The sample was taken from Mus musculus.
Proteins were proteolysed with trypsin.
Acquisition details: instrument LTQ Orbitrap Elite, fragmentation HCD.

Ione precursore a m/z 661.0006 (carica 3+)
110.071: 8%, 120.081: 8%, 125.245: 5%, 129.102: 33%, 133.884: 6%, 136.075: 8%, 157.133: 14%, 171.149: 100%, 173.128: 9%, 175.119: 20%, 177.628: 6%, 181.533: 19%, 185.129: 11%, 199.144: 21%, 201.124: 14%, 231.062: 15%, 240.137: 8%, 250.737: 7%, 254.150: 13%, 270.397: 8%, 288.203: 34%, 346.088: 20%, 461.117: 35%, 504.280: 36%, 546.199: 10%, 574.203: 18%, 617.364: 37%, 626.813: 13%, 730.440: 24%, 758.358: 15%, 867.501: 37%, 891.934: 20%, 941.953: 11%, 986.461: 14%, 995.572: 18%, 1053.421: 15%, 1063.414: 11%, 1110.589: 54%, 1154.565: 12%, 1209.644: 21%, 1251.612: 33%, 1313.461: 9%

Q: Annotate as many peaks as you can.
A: [(175.119, "y(1) +R"), (288.203, "y(2) +L"), (504.280, "y(4) +SE"), (617.364, "y(5) +I"), (730.440, "y(6) +L"), (867.501, "y(7) +H"), (995.572, "y(8) +Q"), (1110.589, "y(9) +D"), (1209.644, "y(10) +V"), (891.934, "y(15)^2"), (199.144, "b(2) +VV"), (171.149, "a(2)"), (173.128, "int IS-CO"), (201.124, "int IS"), (231.062, "int DD"), (346.088, "int DDD"), (461.117, "int DDDD"), (110.071, "imm. H")]

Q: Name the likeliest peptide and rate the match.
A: VVDDDDLVDQHLISELR, 99%